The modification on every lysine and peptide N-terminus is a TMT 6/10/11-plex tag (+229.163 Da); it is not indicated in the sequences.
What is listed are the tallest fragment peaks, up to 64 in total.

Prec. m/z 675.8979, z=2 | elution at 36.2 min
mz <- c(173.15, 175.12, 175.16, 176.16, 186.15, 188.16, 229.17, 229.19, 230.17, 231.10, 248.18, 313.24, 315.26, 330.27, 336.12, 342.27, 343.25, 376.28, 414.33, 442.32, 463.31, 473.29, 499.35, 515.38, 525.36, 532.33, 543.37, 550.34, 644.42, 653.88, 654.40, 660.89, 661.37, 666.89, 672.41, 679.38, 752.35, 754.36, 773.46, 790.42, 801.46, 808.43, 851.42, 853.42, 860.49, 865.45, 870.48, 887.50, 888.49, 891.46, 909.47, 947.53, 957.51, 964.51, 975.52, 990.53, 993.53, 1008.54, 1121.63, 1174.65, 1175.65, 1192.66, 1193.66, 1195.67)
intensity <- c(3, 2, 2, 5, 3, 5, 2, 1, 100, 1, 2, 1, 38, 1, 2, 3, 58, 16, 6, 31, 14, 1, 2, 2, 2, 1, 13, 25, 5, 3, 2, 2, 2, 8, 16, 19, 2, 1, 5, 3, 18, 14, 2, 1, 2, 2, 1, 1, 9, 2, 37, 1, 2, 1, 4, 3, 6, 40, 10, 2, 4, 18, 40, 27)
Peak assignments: 376.28 is y1 +K, 463.31 is y2 +S, 550.34 is y3 +S, 679.38 is y4 +E, 808.43 is y5 +E, 909.47 is y6 +T, 1008.54 is y7 +V, 343.25 is b1 +I, 442.32 is b2 +V, 543.37 is b3 +T, 672.41 is b4 +E, 801.46 is b5 +E, 888.49 is b6 +S, 975.52 is b7 +S, 532.33 is y3-H2O, 661.37 is y4-H2O, 790.42 is y5-H2O, 891.46 is y6-H2O, 990.53 is y7-H2O, 525.36 is b3-H2O, 654.40 is b4-H2O, 870.48 is b6-H2O, 957.51 is b7-H2O, 315.26 is a1, 414.33 is a2, 515.38 is a3, 644.42 is a4, 773.46 is a5, 860.49 is a6, 947.53 is a7, 666.89 is parent-H2O(2+), 231.10 is internal-TE, 230.17 is whole tag
Rank 1: IVTEESSK
P(correct): 99%
Modifications: only the fixed ones
Theoretical neutral mass: 1349.7808 Da
Share of listed intensity explained: 76%
Bond coverage: 7 of 7
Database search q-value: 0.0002
Observed mass: 1349.781 Da
Residues the ladder does not order: none

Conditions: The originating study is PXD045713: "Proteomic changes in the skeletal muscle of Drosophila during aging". Sample organism: Drosophila melanogaster. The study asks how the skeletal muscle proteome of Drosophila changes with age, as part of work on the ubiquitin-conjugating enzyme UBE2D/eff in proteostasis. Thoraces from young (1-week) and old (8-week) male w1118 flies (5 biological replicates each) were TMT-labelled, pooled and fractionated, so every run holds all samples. The sample: run type: fraction series; strain: w1118; material: thorax (skeletal muscle), male; mixed conditions: age 1 week and 8 weeks; fraction: 14. Protease used: trypsin. The fragmentation method was HCD, and the measurements were made on Orbitrap Fusion.